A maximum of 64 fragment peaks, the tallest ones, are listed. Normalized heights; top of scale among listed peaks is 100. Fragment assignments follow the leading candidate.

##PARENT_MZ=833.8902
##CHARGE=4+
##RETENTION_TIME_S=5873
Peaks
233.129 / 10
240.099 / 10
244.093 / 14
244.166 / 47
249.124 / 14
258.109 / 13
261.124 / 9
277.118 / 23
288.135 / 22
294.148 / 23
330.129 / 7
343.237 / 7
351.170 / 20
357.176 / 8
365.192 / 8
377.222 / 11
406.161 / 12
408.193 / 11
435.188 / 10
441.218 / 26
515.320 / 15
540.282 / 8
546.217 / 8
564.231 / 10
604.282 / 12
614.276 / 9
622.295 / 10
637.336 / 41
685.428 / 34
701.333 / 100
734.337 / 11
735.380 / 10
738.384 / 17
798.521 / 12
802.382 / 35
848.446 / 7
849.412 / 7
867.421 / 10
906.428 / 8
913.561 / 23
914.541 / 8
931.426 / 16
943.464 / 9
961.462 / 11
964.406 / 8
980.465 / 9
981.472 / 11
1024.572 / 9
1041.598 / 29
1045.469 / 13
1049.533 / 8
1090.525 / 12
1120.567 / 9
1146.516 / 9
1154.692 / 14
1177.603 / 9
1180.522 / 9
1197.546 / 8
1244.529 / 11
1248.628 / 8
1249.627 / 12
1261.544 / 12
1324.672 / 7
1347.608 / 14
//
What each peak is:
ion	m/z
b3-H2O	288.135
y2	294.148
internal-EEA	330.129
y5^2	351.170
internal-INH	365.192
y3-CH4SO	377.222
internal-FEE	406.161
internal-PYF	408.193
b4	435.188
y3	441.218
y4-CH4SO	540.282
b5-H2O	546.217
b5	564.231
y4	604.282
y5-CH4SO	637.336
y5	701.333
y6-CH4SO	738.384
y6	802.382
y7-CH4SO	867.421
b16^2	906.428
y7	931.426
b9	964.406
y8-CH4SO	981.472
y8	1045.469
y9	1146.516
y10-CH4SO	1197.546
y10	1261.544
Proposed peptide: ASFEEASNQLINHIEQFLDTNETPYFM[Oxidation]K, probability 0.90
Modified residues: oxidation on M27
Chemical formula: C148H218N36O50S
Calculated mass: 3331.5343 Da
Precursor error: -0.8 ppm
Intensity explained: 50%
Backbone bonds with an ion: 13 of 27
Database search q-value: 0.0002
Taxon: Homo sapiens
Residues the ladder does not order: A1-E4, A6-Q9, L10-Q16, F17-L18, M27-K28

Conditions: This one is from Homo sapiens. Experimental condition: time: 7 h; method: label-free. Digestion protease: trypsin. The peptide ions were fragmented by HCD.